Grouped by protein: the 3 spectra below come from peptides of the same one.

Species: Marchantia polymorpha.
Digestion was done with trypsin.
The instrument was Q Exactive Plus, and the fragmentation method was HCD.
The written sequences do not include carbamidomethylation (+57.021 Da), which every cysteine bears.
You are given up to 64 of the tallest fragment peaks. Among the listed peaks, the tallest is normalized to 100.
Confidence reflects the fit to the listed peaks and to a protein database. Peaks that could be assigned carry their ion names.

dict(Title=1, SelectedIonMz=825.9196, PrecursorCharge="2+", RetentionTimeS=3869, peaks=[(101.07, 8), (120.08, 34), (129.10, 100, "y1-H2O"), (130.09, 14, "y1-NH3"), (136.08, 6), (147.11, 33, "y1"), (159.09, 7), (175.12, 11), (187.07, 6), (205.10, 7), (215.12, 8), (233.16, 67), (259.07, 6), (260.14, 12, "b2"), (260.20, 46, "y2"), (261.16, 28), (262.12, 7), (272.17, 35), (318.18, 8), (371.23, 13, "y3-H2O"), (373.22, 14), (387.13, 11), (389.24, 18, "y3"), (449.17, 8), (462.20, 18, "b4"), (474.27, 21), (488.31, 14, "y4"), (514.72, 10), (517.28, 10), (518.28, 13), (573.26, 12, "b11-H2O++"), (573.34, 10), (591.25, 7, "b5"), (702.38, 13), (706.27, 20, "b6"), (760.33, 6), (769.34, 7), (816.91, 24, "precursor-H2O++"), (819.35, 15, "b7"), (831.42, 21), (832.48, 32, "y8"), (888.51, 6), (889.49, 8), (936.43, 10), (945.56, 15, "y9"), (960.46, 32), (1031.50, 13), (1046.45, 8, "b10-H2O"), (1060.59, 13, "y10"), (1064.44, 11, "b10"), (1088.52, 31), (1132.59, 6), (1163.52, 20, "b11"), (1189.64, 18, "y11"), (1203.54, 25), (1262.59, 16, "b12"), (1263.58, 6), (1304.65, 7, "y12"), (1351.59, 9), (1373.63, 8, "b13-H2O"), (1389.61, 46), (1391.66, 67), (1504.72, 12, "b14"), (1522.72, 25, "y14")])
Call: KMSDEDIGTSVVELK - secure, 99%
Likely interfering peptide: IFGEDGAEEEVTTPR, 2+, precursor 825.39. Ions: 175.12 y1 | 261.16 b2 | 272.17 y2 | 318.18 b3 | 373.22 y3 | 474.27 y4 | 573.34 y5 | 702.38 y6 | 831.42 y7 | 960.46 y8 | 1031.50 y9 | 1088.52 y10 | 1203.54 y11 | 1389.61 y13

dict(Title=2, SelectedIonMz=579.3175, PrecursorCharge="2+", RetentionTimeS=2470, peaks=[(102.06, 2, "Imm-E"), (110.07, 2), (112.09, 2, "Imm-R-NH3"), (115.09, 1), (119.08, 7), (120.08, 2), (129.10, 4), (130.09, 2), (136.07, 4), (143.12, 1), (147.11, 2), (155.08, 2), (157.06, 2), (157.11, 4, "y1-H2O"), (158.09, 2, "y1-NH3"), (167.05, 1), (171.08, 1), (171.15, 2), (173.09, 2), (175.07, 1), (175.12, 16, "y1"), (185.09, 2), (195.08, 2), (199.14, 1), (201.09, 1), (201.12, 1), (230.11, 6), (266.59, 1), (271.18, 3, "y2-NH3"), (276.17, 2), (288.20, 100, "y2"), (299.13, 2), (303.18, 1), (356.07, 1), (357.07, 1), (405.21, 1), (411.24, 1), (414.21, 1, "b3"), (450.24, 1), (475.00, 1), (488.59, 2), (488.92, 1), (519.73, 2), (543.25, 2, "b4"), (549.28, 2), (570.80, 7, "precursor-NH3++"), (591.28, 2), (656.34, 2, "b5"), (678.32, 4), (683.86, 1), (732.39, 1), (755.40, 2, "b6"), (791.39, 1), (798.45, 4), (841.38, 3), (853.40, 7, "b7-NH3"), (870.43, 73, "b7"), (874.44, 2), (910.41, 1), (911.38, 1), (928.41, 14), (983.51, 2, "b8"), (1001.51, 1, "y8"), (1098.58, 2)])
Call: RQEELVDIR - secure, 99%

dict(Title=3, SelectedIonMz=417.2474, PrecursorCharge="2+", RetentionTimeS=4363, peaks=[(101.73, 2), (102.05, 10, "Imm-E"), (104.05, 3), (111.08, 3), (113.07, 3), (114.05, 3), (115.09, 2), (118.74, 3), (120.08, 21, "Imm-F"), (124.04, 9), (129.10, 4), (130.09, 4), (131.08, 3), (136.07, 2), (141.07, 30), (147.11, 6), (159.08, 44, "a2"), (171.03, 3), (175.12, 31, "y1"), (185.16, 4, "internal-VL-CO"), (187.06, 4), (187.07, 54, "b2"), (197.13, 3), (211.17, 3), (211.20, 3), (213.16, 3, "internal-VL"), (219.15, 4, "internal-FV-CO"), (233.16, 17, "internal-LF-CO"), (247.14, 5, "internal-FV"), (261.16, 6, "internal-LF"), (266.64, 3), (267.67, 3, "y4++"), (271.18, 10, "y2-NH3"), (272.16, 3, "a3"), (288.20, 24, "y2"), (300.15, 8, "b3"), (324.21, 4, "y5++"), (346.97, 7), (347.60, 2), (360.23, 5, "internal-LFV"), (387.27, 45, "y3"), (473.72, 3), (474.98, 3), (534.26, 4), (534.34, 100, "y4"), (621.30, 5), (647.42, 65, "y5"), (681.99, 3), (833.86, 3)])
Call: GELFVLR - secure, 99%

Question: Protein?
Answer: Large ribosomal subunit protein uL29c (AXG93_4485s1200, A0A176WH53).

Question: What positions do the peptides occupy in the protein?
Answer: RQEELVDIR (59-67), KMSDEDIGTSVVELK (68-82), GELFVLR (83-89).

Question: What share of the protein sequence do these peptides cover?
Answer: Out of 157 residues, 31; that is 20%.